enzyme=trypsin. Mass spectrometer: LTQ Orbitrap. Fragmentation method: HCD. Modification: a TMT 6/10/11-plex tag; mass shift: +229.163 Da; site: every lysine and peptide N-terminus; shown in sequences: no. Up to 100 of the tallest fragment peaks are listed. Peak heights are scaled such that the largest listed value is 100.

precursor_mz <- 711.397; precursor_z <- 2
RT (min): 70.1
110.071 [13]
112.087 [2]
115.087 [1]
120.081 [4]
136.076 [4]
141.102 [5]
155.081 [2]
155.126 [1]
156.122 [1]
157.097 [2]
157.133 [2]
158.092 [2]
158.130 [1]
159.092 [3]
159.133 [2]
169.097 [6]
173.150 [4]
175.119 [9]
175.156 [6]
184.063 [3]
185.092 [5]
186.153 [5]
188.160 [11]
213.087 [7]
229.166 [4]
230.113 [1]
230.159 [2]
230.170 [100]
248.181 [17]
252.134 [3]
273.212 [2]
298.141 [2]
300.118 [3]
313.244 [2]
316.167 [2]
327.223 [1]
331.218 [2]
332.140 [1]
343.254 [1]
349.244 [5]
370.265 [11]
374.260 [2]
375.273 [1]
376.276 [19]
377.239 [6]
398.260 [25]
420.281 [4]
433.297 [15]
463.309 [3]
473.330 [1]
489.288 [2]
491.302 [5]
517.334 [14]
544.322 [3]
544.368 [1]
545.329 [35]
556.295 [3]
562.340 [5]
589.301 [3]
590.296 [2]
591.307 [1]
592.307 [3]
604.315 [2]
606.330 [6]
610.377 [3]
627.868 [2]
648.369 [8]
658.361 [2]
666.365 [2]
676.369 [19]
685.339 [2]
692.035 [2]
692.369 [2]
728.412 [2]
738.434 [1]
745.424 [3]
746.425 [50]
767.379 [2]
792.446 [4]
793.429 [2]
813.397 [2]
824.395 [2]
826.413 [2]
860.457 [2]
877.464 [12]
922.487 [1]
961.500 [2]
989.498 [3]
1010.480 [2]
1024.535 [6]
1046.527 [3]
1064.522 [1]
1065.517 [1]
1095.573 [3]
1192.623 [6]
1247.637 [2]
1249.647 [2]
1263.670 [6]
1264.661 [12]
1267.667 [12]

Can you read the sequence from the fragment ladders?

The precursor ion (m/z 711.397, charge 2+) has a neutral mass of 1420.779 Da.

y fragments, read from the C-terminus, starting with one water and one proton (19.018):
y1 376.276: +357.258 = K(+229.16)
y2 433.297: +57.021 = G
y3 562.340: +129.043 = E
y5 746.425: +184.085 = a gap that may be P + S (this step gives no order)
y6 877.464: +131.039 = M
y7 1024.535: +147.071 = F
y8 1095.573: +71.038 = A
Step from the final y ion to the whole peptide (MH+): 326.21 = P with the terminal +229.16

b series, read from the N-terminus, beginning at a proton (1.007):
b1 327.223: +326.216 = P with the terminal +229.16
b2 398.260: +71.037 = A
b3 545.329: +147.069 = F
b4 676.369: +131.040 = M
b6 860.457: +184.088 = a gap that may be P + S (this step gives no order)
b7 989.498: +129.041 = E
b8 1046.527: +57.029 = G
Subtract the last b ion from the whole peptide (MH+, less water): 357.25 = K(+229.16)

Together the steps give PAFM<184.088>EGK, with each open stretch written as its mass.

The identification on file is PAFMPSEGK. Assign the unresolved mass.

The gap of 184.088 is PS, calculated 184.085.
The whole peptide comes to 1420.779 Da, against 1420.779 measured.

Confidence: almost certain
Identified fragments:
* 120.081 = imm F
* 230.170 = cleaved tag
* 327.223 = b1+
* 370.265 = a2+
* 376.276 = y1+
* 398.260 = b2+
* 433.297 = y2+
* 517.334 = a3+
* 545.329 = b3+
* 562.340 = y3+
* 658.361 = b4-H2O+
* 676.369 = b4+
* 728.412 = y5-H2O+
* 746.425 = y5+
* 860.457 = b6+
* 877.464 = y6+
* 961.500 = a7+
* 989.498 = b7+
* 1024.535 = y7+
* 1046.527 = b8+
* 1095.573 = y8+